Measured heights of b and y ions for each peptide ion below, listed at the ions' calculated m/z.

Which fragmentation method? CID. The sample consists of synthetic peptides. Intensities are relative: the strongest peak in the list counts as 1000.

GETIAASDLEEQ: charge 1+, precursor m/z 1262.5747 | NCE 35
- 401.203	11 [b4]
- 518.246	11 [y4]
- 543.277	43 [b6]
- 630.309	43 [b7]
- 633.273	32 [y5]
- 720.305	170 [y6]
- 745.336	138 [b8]
- 791.342	213 [y7]
- 858.420	287 [b9]
- 862.379	309 [y8]
- 975.463	96 [y9]
- 987.463	479 [b10]
- 1076.511	106 [y10]
- 1116.505	1000 [b11]
- 1205.553	11 [y11]

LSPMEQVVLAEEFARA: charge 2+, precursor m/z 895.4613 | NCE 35
- 317.193	40 [y3]
- 464.262	120 [y4]
- 593.304	160 [y5]
- 681.357	40 [y12++]
- 686.318	80 [b6]
- 722.347	240 [y6]
- 746.877	80 [y13++]
- 785.386	240 [b7]
- 793.384	640 [y7]
- 795.403	120 [y14++]
- 838.919	240 [y15++]
- 850.937	1000 [b15++]
- 884.455	160 [b8]
- 906.468	240 [y8]
- 997.539	320 [b9]
- 1005.536	240 [y9]
- 1068.576	160 [b10]
- 1104.605	160 [y10]
- 1197.618	120 [b11]
- 1232.663	120 [y11]
- 1326.661	40 [b12]
- 1361.706	40 [y12]

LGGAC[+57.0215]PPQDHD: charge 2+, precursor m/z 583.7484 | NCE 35
- 171.113	10 [b2]
- 228.134	30 [b3]
- 271.104	70 [y2]
- 299.171	60 [b4]
- 386.131	30 [y3]
- 434.666	70 [y7++]
- 459.202	260 [b5]
- 470.185	10 [y8++]
- 498.696	60 [y9++]
- 514.189	10 [y4]
- 517.230	60 [b10++]
- 527.206	90 [y10++]
- 556.255	50 [b6]
- 611.242	40 [y5]
- 708.295	1000 [y6]
- 781.366	10 [b8]
- 868.325	220 [y7]
- 896.393	20 [b9]
- 996.384	30 [y9]
- 1053.405	20 [y10]

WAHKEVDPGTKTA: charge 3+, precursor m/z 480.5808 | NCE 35
- 191.103	12 [y2]
- 258.124	36 [b2]
- 287.663	274 [y6++]
- 326.664	24 [b5++]
- 345.177	36 [y7++]
- 376.198	36 [b6++]
- 395.183	226 [b3]
- 420.245	24 [y4]
- 433.711	1000 [b7++]
- 459.232	48 [y9++]
- 510.749	12 [b9++]
- 523.278	36 [b4]
- 561.272	95 [b10++]
- 574.320	607 [y6]
- 591.809	190 [y11++]
- 625.320	119 [b11++]
- 627.328	83 [y12++]
- 675.844	36 [b12++]
- 689.346	24 [y7]
- 751.389	24 [b6]
- 866.416	107 [b7]

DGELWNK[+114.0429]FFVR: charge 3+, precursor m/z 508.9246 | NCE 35
- 173.056	50 [b2]
- 175.119	30 [y1]
- 211.132	20 [y3++]
- 274.187	130 [y2]
- 284.666	80 [y4++]
- 302.098	190 [b3]
- 405.735	320 [y5++]
- 415.182	170 [b4]
- 421.256	850 [y3]
- 462.756	440 [y6++]
- 479.225	590 [b7++]
- 552.759	220 [b8++]
- 555.796	800 [y7++]
- 568.324	1000 [y4]
- 601.262	120 [b5]
- 612.338	860 [y8++]
- 626.293	40 [b9++]
- 675.828	20 [b10++]
- 676.859	200 [y9++]
- 705.370	50 [y10++]
- 715.305	60 [b6]
- 957.442	40 [b7]

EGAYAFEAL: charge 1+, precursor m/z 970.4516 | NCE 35
- 479.250	60 [y4]
- 492.209	80 [b5]
- 550.287	40 [y5]
- 639.277	240 [b6]
- 713.350	80 [y6]
- 768.320	520 [b7]
- 784.388	20 [y7]
- 839.357	1000 [b8]

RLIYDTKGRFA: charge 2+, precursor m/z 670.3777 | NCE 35
- 270.192	20 [b2]
- 381.711	10 [b6++]
- 383.277	50 [b3]
- 393.224	20 [y3]
- 450.246	50 [y4]
- 474.269	10 [b8++]
- 479.243	20 [y8++]
- 535.785	40 [y9++]
- 546.340	60 [b4]
- 552.320	290 [b9++]
- 578.341	50 [y5]
- 592.327	40 [y10++]
- 625.854	100 [b10++]
- 661.367	1000 [b5]
- 679.389	660 [y6]
- 762.414	40 [b6]
- 794.416	40 [y7]
- 890.509	60 [b7]
- 947.531	20 [b8]
- 957.479	50 [y8]
- 1070.563	60 [y9]
- 1183.647	70 [y10]

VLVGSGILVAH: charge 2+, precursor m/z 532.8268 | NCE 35
- 156.077	50 [y1]
- 213.160	380 [b2]
- 227.114	50 [y2]
- 312.228	130 [b3]
- 326.182	110 [y3]
- 348.706	20 [y7++]
- 369.250	60 [b4]
- 377.216	30 [y8++]
- 426.751	240 [y9++]
- 439.266	170 [y4]
- 456.282	90 [b5]
- 483.293	170 [y10++]
- 513.303	200 [b6]
- 552.350	80 [y5]
- 609.372	240 [y6]
- 626.387	140 [b7]
- 696.404	180 [y7]
- 739.471	90 [b8]
- 753.425	620 [y8]
- 838.540	60 [b9]
- 852.494	1000 [y9]
- 909.577	30 [b10]
- 965.578	20 [y10]

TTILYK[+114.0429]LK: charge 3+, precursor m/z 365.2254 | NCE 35
- 130.602	10 [y2++]
- 147.113	90 [y1]
- 203.103	240 [b2]
- 251.671	50 [y3++]
- 260.197	300 [y2]
- 316.187	40 [b3]
- 333.203	80 [y4++]
- 389.745	160 [y5++]
- 417.740	70 [b6++]
- 429.271	100 [b4]
- 446.287	1000 [y6++]
- 474.282	50 [b7++]
- 496.811	110 [y7++]
- 502.335	270 [y3]
- 592.334	30 [b5]
- 665.398	230 [y4]
- 778.482	60 [y5]
- 834.472	10 [b6]

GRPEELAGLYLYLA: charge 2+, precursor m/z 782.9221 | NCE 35
- 366.202	20 [y3]
- 440.225	30 [b4]
- 479.286	20 [y4]
- 543.783	40 [b10++]
- 569.268	40 [b5]
- 600.325	150 [b11++]
- 642.350	60 [y5]
- 682.352	700 [b6]
- 738.398	370 [b13++]
- 753.389	90 [b7]
- 754.411	1000 [y13++]
- 755.434	280 [y6]
- 810.410	10 [b8]
- 883.492	10 [y8]
- 923.495	140 [b9]
- 996.576	20 [y9]
- 1086.558	80 [b10]
- 1199.642	140 [b11]
- 1351.714	20 [y12]
- 1362.705	80 [b12]

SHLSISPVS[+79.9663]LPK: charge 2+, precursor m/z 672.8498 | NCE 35
- 225.098	530 [b2]
- 244.166	190 [y2]
- 313.169	70 [b6++]
- 338.182	680 [b3]
- 357.250	150 [y3]
- 361.695	30 [b7++]
- 404.204	70 [y7++]
- 411.229	70 [b8++]
- 425.214	300 [b4]
- 460.746	120 [y8++]
- 504.262	40 [y9++]
- 524.248	130 [y4]
- 538.298	550 [b5]
- 551.271	180 [b10++]
- 560.804	180 [y10++]
- 599.797	140 [b11++]
- 623.316	900 [y5]
- 625.330	480 [b6]
- 629.334	300 [y11++]
- 720.369	250 [y6]
- 722.383	70 [b7]
- 807.401	1000 [y7]
- 821.452	100 [b8]
- 920.485	150 [y8]
- 1007.517	480 [y9]
- 1101.534	170 [b10]
- 1120.601	370 [y10]
- 1198.587	100 [b11]

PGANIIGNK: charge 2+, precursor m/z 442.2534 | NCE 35
- 147.113	193 [y1]
- 155.081	227 [b2]
- 216.134	57 [y4++]
- 226.119	295 [b3]
- 261.156	80 [y2]
- 318.177	795 [y3]
- 329.698	23 [y6++]
- 340.162	273 [b4]
- 365.216	80 [y7++]
- 393.727	45 [y8++]
- 431.261	1000 [y4]
- 453.246	352 [b5]
- 544.345	261 [y5]
- 566.330	386 [b6]
- 623.351	80 [b7]
- 658.388	375 [y6]
- 729.425	455 [y7]
- 737.394	148 [b8]
- 786.447	898 [y8]

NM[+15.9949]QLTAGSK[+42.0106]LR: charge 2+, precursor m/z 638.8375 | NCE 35
- 262.086	240 [b2]
- 288.203	130 [y2]
- 301.685	20 [y5++]
- 387.727	20 [y7++]
- 390.144	170 [b3]
- 444.269	20 [y8++]
- 458.309	160 [y3]
- 495.240	10 [b9++]
- 503.228	450 [b4]
- 508.298	50 [y9++]
- 545.341	260 [y4]
- 581.816	90 [y10++]
- 602.362	880 [y5]
- 604.276	320 [b5]
- 673.399	490 [y6]
- 675.313	180 [b6]
- 732.334	80 [b7]
- 774.447	1000 [y7]
- 819.367	50 [b8]
- 887.531	340 [y8]
- 989.472	60 [b9]
- 1015.589	360 [y9]
- 1102.556	100 [b10]

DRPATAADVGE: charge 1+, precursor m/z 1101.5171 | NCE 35
- 683.347	220 [b7]
- 798.374	880 [b8]
- 830.389	50 [y9]
- 897.442	40 [b9]
- 954.464	50 [b10]
- 986.490	1000 [y10]